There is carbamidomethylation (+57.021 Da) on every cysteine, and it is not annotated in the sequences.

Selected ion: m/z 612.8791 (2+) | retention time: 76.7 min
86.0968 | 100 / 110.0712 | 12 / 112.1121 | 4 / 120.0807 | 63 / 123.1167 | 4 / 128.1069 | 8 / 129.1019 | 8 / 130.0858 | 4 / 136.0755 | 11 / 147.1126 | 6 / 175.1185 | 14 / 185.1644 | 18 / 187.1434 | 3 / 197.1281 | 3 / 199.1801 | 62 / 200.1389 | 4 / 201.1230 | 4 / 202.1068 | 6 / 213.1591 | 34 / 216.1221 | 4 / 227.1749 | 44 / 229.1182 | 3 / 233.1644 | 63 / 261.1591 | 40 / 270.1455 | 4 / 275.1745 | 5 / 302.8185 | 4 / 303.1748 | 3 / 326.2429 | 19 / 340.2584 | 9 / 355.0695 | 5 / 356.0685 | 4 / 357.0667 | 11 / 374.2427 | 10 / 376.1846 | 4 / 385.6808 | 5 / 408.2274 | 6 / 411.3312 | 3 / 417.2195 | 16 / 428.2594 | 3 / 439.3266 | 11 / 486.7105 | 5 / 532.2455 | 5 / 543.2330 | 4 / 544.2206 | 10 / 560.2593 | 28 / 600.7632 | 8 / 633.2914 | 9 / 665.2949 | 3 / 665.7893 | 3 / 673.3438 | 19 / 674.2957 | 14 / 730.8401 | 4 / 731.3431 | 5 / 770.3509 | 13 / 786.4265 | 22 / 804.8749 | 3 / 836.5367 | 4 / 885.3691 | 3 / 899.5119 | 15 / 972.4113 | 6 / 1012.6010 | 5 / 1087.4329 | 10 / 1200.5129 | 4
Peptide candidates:
1) VLILIIPQCR	almost certain
Formula: C56H101N15O13S | Monoisotopic mass: 1223.7424 Da | Matched intensity: 36% | Protein match: Alcohol dehydrogenase 6A (class V) (Adh6a, E9Q5Z6) | Protein positions: 90-99 | Precursor neutral mass: 1223.744 Da
Peak labels:
86.10 → immonium L/I
213.16 → b2
560.26 → y4
786.43 → y6
673.34 → y5
326.24 → b3
185.16 → a2
899.51 → y7
175.12 → y1
439.33 → b4
340.26 → int LIL
1012.60 → y8
543.23 → y4-NH3
411.33 → a4
Likely co-fragmented peptide: ILFIFIDSDHTDNQR/3 at m/z 611.98, with b2 227.17, y2 303.17, b3 374.24, y3 417.22, y4 532.25, y5 633.29, y6 770.35, y8 972.41, y9 1087.43, y10 1200.51

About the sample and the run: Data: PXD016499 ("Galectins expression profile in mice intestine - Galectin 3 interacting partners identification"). Sample: Mus musculus. Conditions of this sample: strain: C57BL/6; material: jejunum enterocytes. enzyme=trypsin. The method of fragmentation was HCD.